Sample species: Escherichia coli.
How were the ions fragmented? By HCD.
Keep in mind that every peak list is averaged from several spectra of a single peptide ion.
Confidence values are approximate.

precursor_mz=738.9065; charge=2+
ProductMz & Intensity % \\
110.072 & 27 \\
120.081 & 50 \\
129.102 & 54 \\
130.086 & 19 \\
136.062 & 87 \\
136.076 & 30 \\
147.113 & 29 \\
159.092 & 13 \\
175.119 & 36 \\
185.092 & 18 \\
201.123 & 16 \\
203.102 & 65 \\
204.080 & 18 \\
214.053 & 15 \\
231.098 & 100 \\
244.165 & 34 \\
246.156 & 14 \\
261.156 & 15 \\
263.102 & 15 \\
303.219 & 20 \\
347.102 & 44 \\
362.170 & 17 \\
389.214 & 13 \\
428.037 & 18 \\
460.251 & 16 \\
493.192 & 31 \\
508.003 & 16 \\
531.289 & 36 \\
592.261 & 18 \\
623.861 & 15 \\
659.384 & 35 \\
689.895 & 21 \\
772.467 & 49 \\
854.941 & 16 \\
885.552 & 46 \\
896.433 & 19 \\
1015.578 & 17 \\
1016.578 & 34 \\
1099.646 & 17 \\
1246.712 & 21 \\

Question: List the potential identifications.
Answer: TEFDVILKAAGANK
How sure: very high, 99%

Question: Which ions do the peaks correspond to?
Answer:
m/z 120.081: imm. F
m/z 129.102: y1-H2O+
m/z 130.086: y1-NH3+
m/z 147.113: y1+
m/z 203.102: a2+
m/z 231.098: b2+
m/z 261.156: y2+
m/z 263.102: internal FD
m/z 362.170: internal FDV
m/z 389.214: y4+
m/z 460.251: y5+
m/z 493.192: b4+
m/z 531.289: y6+
m/z 592.261: b5+
m/z 623.861: y12++
m/z 659.384: y7+
m/z 772.467: y8+
m/z 885.552: y9+
m/z 1099.646: y11+
m/z 1246.712: y12+

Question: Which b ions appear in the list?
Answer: b2, b4 and b5.

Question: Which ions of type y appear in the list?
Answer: y1, y2, y4, y5, y6, y7, y8, y9, y11 and y12.

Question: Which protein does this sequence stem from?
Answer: Large ribosomal subunit protein bL12 (rplL, P0A7K2), residues 53 to 66.